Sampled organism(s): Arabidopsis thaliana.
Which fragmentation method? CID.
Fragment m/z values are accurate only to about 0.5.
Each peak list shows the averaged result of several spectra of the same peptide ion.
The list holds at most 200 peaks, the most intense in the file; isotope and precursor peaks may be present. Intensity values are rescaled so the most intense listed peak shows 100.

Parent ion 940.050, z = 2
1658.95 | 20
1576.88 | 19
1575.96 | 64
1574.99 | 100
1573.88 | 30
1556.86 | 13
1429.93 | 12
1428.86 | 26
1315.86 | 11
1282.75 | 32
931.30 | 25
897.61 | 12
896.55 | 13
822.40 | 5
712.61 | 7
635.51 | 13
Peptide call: [iTRAQ8plex]-GPVSLPSQMNLK[iTRAQ8plex], uncertain
Matched peaks: b11 (1428.86); parent-H2O 2+ (931.30); b11 isotope (1429.93); b10 (1315.86)